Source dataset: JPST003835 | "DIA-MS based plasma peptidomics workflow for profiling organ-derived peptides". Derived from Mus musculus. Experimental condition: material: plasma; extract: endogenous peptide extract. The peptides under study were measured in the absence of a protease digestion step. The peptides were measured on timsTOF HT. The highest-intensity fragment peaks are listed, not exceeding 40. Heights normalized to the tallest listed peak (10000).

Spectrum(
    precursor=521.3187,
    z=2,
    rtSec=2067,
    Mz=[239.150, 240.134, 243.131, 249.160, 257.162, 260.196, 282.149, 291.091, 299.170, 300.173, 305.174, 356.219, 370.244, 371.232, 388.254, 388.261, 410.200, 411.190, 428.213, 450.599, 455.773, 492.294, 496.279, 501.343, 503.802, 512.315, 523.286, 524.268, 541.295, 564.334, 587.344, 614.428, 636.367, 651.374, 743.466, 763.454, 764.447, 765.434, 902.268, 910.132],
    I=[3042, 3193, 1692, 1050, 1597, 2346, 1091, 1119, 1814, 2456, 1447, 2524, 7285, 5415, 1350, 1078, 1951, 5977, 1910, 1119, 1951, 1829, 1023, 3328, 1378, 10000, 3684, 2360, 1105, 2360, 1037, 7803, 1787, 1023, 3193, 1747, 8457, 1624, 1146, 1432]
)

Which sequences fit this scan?
QGLELIQKL [secure, 99%]

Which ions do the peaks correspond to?
internal LE: 243.13
internal QK: 257.16
y_2: 260.20
b_3: 299.17
internal LEL: 356.22
y_3-H2O: 370.24
y_3-NH3: 371.23
y_3: 388.25
b_4-H2O: 410.20
b_4-NH3: 411.19
b_4: 428.21
b_8²⁺: 455.77
y_4: 501.34
precursor-H2O²⁺: 512.32
b_5-H2O: 523.29
b_5-NH3: 524.27
b_5: 541.30
y_5: 614.43
b_6-H2O: 636.37
y_6: 743.47

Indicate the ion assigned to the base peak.
m/z 512.315 is labelled precursor-H2O²⁺, which refers to the whole peptide after loss of water.

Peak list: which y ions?
y2, y3, y4, y5 and y6.

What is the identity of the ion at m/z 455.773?
m/z 455.773 corresponds to b_8²⁺, i.e. the first 8 residues (QGLELIQK), charge 2+.